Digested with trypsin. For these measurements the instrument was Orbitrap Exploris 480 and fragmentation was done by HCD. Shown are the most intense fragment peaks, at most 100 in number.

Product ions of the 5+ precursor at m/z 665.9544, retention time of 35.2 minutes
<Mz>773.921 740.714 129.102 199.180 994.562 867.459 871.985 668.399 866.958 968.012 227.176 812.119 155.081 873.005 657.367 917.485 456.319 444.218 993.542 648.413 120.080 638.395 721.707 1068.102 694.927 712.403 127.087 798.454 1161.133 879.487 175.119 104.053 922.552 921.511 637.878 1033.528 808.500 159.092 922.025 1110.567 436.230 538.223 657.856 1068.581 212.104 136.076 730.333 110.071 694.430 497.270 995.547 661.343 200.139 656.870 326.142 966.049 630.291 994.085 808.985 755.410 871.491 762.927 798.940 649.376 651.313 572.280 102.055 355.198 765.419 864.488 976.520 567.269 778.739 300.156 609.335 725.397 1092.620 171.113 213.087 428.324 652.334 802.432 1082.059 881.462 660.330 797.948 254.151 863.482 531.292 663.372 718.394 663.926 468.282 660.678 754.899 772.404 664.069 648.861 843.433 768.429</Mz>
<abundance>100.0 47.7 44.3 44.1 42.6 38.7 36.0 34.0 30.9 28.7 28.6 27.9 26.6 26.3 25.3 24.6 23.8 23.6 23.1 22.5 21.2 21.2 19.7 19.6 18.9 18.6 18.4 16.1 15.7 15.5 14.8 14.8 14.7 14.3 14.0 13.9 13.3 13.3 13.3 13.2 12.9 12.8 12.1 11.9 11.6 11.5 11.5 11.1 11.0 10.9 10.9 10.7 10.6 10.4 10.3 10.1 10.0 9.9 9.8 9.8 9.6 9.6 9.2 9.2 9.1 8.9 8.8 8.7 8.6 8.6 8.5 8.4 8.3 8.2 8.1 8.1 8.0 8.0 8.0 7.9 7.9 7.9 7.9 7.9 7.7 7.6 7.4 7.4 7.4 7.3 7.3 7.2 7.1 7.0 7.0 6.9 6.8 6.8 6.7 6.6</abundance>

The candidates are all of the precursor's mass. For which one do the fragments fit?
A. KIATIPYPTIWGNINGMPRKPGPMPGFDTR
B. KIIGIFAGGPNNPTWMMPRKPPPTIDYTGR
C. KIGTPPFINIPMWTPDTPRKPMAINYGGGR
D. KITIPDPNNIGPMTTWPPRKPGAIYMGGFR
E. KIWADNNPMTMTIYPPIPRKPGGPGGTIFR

D, peptide KITIPDPNNIGPMTTWPPRKPGAIYMGGFR. Matches among the b and y ions: 1 for A, 1 for B, 4 for C, 20 for D and 1 for E.

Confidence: secure
Peak assignments: 104.053 imm M, 120.080 imm F, 136.076 imm Y, 159.092 imm W, 175.119 y(1), 428.324 a(4), 436.230 y(4), 456.319 b(4), 497.270 b(9)(2+), 538.223 internal PDPNN, 567.269 y(5), 651.313 internal PDPNNI, 668.399 b(6), 721.707 y(19)(3+), 725.397 y(13)(2+), 730.333 y(6), 740.714 y(20)(3+), 765.419 y(14)-NH3(2+), 773.921 y(14)(2+), 843.433 y(7), 866.958 y(15)(2+), 867.459 y(15)(2+) iso1, 879.487 b(8), 881.462 b(16)-H2O(2+), 917.485 y(16)(2+), 968.012 y(17)(2+), 976.520 b(9)-NH3, 993.542 b(9), 1033.528 y(18)(2+), 1082.059 y(19)(2+), 1110.567 y(20)(2+)